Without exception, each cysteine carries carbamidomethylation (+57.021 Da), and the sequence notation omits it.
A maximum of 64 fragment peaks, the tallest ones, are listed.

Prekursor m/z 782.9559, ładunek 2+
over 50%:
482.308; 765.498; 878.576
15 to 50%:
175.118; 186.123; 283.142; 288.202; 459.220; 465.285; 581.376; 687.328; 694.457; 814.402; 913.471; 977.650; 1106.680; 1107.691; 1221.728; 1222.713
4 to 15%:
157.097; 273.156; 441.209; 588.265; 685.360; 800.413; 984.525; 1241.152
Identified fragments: y1 175.118; y2 288.202; y4 482.308; y5 581.376; y6 694.457; y7 765.498; y8 878.576; y9 977.650; y10 1106.680; y11 1221.728; b5 459.220; b6 588.265; b7 687.328; b8 800.413; b10 984.525; y4-NH3 465.285; b5-H2O 441.209; internal-GK 186.123; internal-SGK 273.156; y10 13C 1107.691
Proposed peptide: ASGKDEVIALVPPIR, very high
Modified residues: none
Formula: C70H121N19O21
Error: -0.8 ppm
Cleavages seen: 10 of 14
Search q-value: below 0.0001
Protein match: Large ribosomal subunit assembly factor BipA (typA, Q9HU67)
Location: 548-562
Observed mass: 1563.897 Da

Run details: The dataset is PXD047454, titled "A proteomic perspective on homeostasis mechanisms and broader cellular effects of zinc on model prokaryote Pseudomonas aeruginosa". The sample derives from Pseudomonas aeruginosa PAO1. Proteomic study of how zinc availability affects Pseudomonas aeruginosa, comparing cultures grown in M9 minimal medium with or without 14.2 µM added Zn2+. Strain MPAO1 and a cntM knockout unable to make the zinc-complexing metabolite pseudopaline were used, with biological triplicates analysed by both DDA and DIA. Recorded for this sample: material: cells; medium: M9 minimal medium; time: 16 h (mid-log phase). The protein sample was treated with trypsin for digestion. The measurements were made on Q Exactive.